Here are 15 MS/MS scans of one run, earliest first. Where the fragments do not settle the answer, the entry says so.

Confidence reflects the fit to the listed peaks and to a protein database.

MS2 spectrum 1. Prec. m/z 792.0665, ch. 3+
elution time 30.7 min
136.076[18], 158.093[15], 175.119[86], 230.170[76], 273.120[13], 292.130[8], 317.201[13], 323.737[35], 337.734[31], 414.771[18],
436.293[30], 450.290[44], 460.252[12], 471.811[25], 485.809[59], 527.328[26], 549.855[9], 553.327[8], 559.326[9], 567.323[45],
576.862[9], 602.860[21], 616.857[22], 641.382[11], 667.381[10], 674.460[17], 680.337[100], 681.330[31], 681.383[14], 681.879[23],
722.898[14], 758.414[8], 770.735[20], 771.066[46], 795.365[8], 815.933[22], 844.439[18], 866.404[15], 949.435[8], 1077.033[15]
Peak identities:
175.12 y_1
460.25 y_4
680.34 y_6
795.37 y_7
866.40 y_8
317.20 b_1
674.46 b_2
337.73 b_2++
414.77 b_4++
450.29 b_5++
485.81 b_6++
567.32 b_7++
616.86 b_8++
681.38 b_9++
158.09 y_1-NH3
273.12 y_2-NH3
949.44 y_9-CH4SO
770.74 p-CH4SO+++
292.13 GYA internal
136.08 immonium Y
230.17 tag ion
771.07 p-CH4SO+++ M+1
Candidates, best first:
1) (+229.16)-SK(+229.16)PGAAM(+31.99)VEM(+15.99)ADGYAVDR, probability 90%

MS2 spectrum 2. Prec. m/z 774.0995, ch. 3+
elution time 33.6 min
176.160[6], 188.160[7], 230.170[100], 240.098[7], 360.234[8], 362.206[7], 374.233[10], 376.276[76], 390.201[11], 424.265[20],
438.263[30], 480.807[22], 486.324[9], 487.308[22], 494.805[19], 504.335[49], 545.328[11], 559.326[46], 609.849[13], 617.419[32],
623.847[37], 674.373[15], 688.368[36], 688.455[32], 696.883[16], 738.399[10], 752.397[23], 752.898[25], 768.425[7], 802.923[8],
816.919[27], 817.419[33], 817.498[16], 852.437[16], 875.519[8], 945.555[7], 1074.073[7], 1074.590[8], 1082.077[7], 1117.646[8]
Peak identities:
376.28 y_1
504.34 y_2
617.42 y_3
688.46 y_4
817.50 y_5
945.56 y_6
1074.59 y_7
390.20 b_1
374.23 b_2++
875.52 b_3
438.26 b_3++
494.81 b_4++
1117.65 b_5
559.33 b_5++
623.85 b_6++
688.37 b_7++
752.40 b_8++
816.92 b_9++
852.44 b_10++
486.32 y_2-H2O
487.31 y_2-NH3
362.21 a_1
768.43 p-NH3+++
230.17 tag ion
752.90 b_8++ M+1
817.42 b_9++ M+1
Candidates, best first:
1) (+229.16)-C(+57.02)K(+229.16)QLEEEQQ(+0.98)ALQK(+229.16), probability 98%

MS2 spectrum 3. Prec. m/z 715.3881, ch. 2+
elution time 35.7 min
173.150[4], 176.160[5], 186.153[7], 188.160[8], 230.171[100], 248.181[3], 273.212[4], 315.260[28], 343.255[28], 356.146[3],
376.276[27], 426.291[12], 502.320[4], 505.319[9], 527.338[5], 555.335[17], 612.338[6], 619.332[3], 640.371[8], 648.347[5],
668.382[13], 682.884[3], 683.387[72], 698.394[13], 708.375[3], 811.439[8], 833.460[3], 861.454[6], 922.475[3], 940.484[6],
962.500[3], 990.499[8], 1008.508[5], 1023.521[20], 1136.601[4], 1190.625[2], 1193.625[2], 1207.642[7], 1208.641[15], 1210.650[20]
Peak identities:
376.28 y_1
505.32 y_2
668.38 y_3
811.44 y_4
940.48 y_5
343.26 b_1
619.33 b_3
922.48 y_5-H2O
1023.52 y_6-CH4SO
426.29 b_2-CH4SO
555.34 b_3-CH4SO
698.39 b_4-CH4SO
861.45 b_5-CH4SO
990.50 b_6-CH4SO
315.26 a_1
683.39 p-CH4SO++
230.17 tag ion
Candidates, best first:
1) (+229.16)-LM(+15.99)EE(+14.02)YEK(+229.16), probability 90%

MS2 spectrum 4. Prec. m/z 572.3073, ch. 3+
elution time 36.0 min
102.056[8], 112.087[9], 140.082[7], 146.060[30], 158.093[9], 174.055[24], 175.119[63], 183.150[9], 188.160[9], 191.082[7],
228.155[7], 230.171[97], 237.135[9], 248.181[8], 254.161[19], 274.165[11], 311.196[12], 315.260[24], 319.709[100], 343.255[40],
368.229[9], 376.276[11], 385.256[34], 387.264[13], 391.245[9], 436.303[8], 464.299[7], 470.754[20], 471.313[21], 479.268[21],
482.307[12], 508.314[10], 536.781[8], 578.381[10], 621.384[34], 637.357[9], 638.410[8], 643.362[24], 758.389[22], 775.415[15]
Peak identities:
175.12 y_1
385.26 y_3
638.41 y_5
319.71 y_5++
479.27 y_7++
536.78 y_8++
343.26 b_1
471.31 b_2
643.36 b_4
758.39 b_5
158.09 y_1-NH3
368.23 y_3-NH3
621.38 y_5-NH3
311.20 y_5-NH3++
470.75 y_7-NH3++
315.26 a_1
254.16 PR internal
464.30 PRPL internal
102.06 immonium E
112.09 immonium R-NH3
230.17 tag ion
Candidates, best first:
1) (+229.16)-IQGDDW(+3.99)EPRPLR, probability 90%

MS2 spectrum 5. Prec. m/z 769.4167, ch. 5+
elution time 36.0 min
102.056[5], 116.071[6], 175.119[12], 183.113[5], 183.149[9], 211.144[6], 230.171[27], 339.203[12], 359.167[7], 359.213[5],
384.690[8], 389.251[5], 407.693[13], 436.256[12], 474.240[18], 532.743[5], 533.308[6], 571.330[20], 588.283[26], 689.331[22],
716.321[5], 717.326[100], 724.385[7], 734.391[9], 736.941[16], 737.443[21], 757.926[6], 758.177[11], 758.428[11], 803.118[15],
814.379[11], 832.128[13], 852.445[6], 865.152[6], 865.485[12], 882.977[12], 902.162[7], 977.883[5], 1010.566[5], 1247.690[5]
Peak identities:
175.12 y_1
389.25 y_3
571.33 y_7++
734.39 y_10++
882.98 y_13++
803.12 y_17+++
1247.69 y_18++
832.13 y_18+++
865.15 y_19+++
977.88 y_22+++
359.21 b_1
474.24 b_2
588.28 b_3
717.33 b_4
814.38 b_5
689.33 a_4
183.15 PL-CO internal
211.14 PL internal
339.20 PLQ internal
436.26 PPLQ internal
533.31 PPPLQ internal
102.06 immonium E
230.17 tag ion
865.49 y_19+++ M+1
Candidates, best first:
1) (+229.16)-EDNEPPPLQVSPTSK(+229.16)PTVPNDK(+229.16)HEEITR as its M+1 isotope, probability 85%
2) (+229.16)-EDNEPPPLQ(+0.98)VSPTSK(+229.16)PTVPNDK(+229.16)HEEITR, probability 15%
A deamidated peptide is hard to tell from a heavier isotope of the unmodified one.

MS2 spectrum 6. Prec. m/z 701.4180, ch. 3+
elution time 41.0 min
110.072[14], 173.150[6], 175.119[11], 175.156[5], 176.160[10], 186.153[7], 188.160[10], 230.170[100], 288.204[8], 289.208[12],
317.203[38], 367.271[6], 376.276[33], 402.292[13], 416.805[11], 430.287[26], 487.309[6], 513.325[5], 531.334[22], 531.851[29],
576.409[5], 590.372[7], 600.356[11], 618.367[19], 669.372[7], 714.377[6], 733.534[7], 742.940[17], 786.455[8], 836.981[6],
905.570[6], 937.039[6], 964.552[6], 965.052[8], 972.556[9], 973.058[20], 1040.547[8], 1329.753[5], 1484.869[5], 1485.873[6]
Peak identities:
376.28 y_1
733.53 y_2
367.27 y_2++
416.81 y_3++
531.85 y_5++
1484.87 y_9
742.94 y_9++
786.46 y_10++
836.98 y_11++
317.20 b_1
430.29 b_2
531.33 b_3
618.37 b_4
1040.55 b_8
513.33 b_3-H2O
600.36 b_4-H2O
289.21 a_1
402.29 a_2
590.37 a_4
230.17 tag ion
1485.87 y_9 M+1
Candidates, best first:
1) (+229.16)-SLTSPLDD(-18.01)TEVK(+229.16)K(+229.16), probability 45%
2) (+229.16)-SLTSPLD(-18.01)DTEVK(+229.16)K(+229.16), probability 45%
Localization is not certain.

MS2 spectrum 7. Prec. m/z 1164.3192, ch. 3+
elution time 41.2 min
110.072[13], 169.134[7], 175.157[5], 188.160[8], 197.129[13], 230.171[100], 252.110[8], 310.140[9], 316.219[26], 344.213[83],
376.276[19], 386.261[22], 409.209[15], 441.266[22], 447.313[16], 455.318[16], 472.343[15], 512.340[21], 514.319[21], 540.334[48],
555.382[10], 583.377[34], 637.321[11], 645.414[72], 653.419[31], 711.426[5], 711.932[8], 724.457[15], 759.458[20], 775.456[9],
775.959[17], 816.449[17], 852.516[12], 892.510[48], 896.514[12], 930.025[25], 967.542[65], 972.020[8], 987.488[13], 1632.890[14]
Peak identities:
376.28 y_1
447.31 y_2
645.41 y_4
759.46 y_5
896.51 y_6
816.45 y_13++
344.21 b_1
441.27 b_2
540.33 b_3
653.42 b_4
724.46 b_5
852.52 b_6
967.54 b_7
711.43 b_9++
775.46 b_10++
930.03 b_13++
316.22 a_1
512.34 a_3
169.13 PV-CO internal
197.13 PV internal
252.11 HN internal
310.14 PPD internal
409.21 DPPV internal
455.32 PK(+229.16) internal
583.38 PK(+229.16)Q internal
637.32 PPVDVE internal
892.51 PK(+229.16)QPPD internal
110.07 immonium H
230.17 tag ion
711.93 b_9++ M+1
775.96 b_10++ M+1
Candidates, best first:
1) (+229.16)-NPVIAQDPK(+229.16)QPPDPPVDVEVHNPTAK(+229.16) as its M+1 isotope, probability 99%

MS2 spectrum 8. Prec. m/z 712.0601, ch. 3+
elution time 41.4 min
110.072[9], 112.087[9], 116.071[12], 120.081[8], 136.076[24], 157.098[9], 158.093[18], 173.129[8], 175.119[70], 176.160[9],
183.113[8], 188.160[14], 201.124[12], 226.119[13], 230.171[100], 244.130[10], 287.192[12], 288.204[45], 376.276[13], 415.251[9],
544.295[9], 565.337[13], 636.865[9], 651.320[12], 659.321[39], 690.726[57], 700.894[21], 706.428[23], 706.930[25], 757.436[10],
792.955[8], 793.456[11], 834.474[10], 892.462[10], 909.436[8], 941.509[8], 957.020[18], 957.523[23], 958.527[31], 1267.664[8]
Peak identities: no assignments
Candidates, best first: unidentified

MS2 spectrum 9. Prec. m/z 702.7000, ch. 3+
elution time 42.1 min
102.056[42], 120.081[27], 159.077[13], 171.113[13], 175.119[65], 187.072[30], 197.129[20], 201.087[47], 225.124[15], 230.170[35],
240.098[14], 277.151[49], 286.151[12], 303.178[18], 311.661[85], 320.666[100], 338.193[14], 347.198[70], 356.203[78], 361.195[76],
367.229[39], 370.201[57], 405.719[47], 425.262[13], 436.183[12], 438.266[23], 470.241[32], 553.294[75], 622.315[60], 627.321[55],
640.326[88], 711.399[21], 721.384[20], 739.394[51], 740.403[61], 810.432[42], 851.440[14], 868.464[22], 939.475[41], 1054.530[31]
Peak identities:
175.12 y_1
303.18 y_2
627.32 y_5
740.40 y_6
868.46 y_7
1054.53 y_9
367.23 b_1
438.27 b_2
553.29 b_3
277.15 b_3++
640.33 b_4
320.67 b_4++
739.39 b_5
370.20 b_5++
810.43 b_6
405.72 b_6++
939.48 b_7
470.24 b_7++
286.15 y_2-NH3
851.44 y_7-NH3
622.32 b_4-H2O
311.66 b_4-H2O++
721.38 b_5-H2O
361.20 b_5-H2O++
711.40 a_5
159.08 AD-CO internal
171.11 VA internal
187.07 AD internal
201.09 AE internal
102.06 immonium E
230.17 tag ion
Candidates, best first:
1) (+229.16)-HADSVAELGEQID(-18.01)NLQR, probability 85%
2) anything else, probability 15%

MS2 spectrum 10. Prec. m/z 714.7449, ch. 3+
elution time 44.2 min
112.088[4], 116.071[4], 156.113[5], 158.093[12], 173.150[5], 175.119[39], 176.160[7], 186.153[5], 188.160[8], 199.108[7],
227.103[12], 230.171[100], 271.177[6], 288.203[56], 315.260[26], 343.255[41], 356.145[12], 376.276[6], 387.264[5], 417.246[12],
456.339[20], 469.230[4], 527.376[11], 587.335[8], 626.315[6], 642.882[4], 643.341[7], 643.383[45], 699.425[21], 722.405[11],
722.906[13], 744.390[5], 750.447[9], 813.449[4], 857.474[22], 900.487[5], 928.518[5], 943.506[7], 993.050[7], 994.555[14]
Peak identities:
175.12 y_1
288.20 y_2
417.25 y_3
643.34 y_5
744.39 y_6
857.47 y_7
722.41 y_10++
900.49 y_14++
343.26 b_1
456.34 b_2
527.38 b_3
699.43 b_5
643.38 b_8++
750.45 b_10++
158.09 y_1-NH3
271.18 y_2-NH3
626.32 y_5-NH3
315.26 a_1
199.11 TP internal
227.10 PE internal
356.15 PEE internal
469.23 PEEL internal
587.34 DK(+229.16)N internal
112.09 immonium R-NH3
230.17 tag ion
722.91 y_10++ M+1
Candidates, best first:
1) (+229.16)-ILAGDK(+229.16)NDITPEELR, probability 75%
2) anything else, probability 25%

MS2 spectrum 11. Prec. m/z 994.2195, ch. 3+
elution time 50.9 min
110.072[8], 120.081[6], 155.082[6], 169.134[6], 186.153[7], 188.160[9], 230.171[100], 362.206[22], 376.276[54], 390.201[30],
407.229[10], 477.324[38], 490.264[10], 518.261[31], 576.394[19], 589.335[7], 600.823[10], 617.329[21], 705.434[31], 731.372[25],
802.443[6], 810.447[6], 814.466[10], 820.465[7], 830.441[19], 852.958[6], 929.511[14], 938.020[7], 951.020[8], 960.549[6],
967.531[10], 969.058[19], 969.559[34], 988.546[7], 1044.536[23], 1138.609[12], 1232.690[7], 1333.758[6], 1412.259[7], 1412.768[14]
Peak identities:
376.28 y_1
477.32 y_2
576.39 y_3
705.43 y_4
820.47 y_5
967.53 y_6
1333.76 y_10
969.06 y_16++
390.20 b_1
518.26 b_2
617.33 b_3
731.37 b_4
830.44 b_5
929.51 b_6
1044.54 b_7
600.82 b_8++
852.96 b_14++
951.02 b_16++
1138.61 b_19++
960.55 y_16-NH3++
362.21 a_1
490.26 a_2
589.34 a_3
802.44 a_5
988.55 p-NH3+++
155.08 PG internal
120.08 immonium F
230.17 tag ion
969.56 y_16++ M+1
Candidates, best first:
1) (+229.16)-C(+57.02)QVNVVDRPGPPVGPVIFDEVTK(+229.16), probability 99%

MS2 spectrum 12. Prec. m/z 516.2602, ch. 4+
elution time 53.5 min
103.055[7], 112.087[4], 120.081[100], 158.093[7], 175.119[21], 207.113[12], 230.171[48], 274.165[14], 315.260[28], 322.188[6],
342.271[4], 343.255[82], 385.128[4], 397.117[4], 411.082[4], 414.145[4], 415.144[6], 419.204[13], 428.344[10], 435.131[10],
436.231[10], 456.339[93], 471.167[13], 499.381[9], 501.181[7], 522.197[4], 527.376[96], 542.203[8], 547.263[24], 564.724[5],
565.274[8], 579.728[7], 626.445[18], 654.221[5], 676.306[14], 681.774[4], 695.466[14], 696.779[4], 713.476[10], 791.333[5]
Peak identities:
175.12 y_1
322.19 y_2
436.23 y_3
565.27 y_4
343.26 b_1
456.34 b_2
527.38 b_3
626.45 b_4
713.48 b_5
158.09 y_1-NH3
419.20 y_3-NH3
547.26 y_4-H2O
415.14 y_6-NH3++
501.18 y_8-NH3++
695.47 b_5-H2O
315.26 a_1
428.34 a_2
499.38 a_3
411.08 NE(+37.95)E internal
112.09 immonium R-NH3
120.08 immonium F
230.17 tag ion
Candidates, best first:
1) (+229.16)-IIAVSFPSTANEENFR and a calcium ion in place of two protons (+37.947 Da), position not fixed by the fragments, probability 90%

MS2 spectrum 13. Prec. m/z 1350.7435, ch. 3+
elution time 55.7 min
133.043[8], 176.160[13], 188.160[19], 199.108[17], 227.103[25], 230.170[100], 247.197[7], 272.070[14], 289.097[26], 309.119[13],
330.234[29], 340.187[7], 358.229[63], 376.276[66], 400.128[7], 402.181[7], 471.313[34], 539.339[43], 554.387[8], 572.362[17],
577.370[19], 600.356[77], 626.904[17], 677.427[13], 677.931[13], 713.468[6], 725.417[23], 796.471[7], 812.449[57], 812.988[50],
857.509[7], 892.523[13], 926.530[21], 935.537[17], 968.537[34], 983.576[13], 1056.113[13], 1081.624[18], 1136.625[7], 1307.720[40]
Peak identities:
376.28 y_1
539.34 y_2
725.42 y_3
812.45 y_4
968.54 y_6
1081.62 y_7
1307.72 y_9
358.23 b_1
471.31 b_2
600.36 b_3
796.47 b_5
577.37 b_6++
626.90 b_7++
677.43 b_8++
812.99 b_11++
935.54 b_14++
1056.11 b_16++
926.53 b_14-H2O++
983.58 b_15-NH3++
330.23 a_1
572.36 a_3
199.11 TP internal
227.10 EP internal
289.10 QC(+57.02) internal
340.19 LEP internal
402.18 LQC(+57.02) internal
554.39 PVK(+229.16) internal
133.04 immonium C(cam)
230.17 tag ion
677.93 b_8++ M+1
Candidates, best first:
1) (+229.16)-QLEPVK(+229.16)VTVGDSASLQC(+57.02)QLAGTPEIGVSWYK(+229.16) as its M+2 isotope, probability 98%

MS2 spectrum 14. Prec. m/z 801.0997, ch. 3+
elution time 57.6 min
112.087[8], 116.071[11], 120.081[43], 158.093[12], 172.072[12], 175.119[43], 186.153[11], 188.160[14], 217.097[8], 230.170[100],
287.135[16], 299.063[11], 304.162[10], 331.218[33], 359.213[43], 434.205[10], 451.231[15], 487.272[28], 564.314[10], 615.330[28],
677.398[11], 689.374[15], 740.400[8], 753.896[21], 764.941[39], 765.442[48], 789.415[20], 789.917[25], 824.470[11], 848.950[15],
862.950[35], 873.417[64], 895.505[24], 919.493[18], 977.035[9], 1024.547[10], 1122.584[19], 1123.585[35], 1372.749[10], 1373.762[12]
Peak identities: no assignments
Candidates, best first: no peptide assigned

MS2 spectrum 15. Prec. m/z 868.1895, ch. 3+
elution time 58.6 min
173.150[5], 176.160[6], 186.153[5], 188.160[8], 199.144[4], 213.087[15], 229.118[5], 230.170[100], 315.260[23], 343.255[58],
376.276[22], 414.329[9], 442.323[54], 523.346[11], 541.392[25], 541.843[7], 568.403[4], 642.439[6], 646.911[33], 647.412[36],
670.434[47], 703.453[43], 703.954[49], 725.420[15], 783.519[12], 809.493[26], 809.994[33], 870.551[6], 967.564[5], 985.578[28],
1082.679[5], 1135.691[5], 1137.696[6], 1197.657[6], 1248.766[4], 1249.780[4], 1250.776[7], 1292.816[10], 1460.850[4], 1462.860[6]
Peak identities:
376.28 y_1
523.35 y_2
725.42 y_3
1082.68 y_4
541.84 y_4++
1292.82 y_6
646.91 y_6++
703.45 y_7++
809.49 y_9++
343.26 b_1
442.32 b_2
541.39 b_3
670.43 b_4
783.52 b_5
870.55 b_6
985.58 b_7
1197.66 b_9
967.56 b_7-H2O
315.26 a_1
414.33 a_2
642.44 a_4
199.14 VV internal
213.09 DP internal
229.12 VE internal
568.40 PLK(+229.16) internal
230.17 tag ion
647.41 y_6++ M+1
703.95 y_7++ M+1
809.99 y_9++ M+1
Candidates, best first:
1) (+229.16)-LVVEISDPDLPLK(+229.16)W(+15.99)FK(+229.16), probability 90%

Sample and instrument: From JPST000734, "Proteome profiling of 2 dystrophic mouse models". The biological source of the sample is Mus musculus. Digestion of the proteins employed trypsin. Spectra were acquired by HCD fragmentation; the instrument was Q Exactive.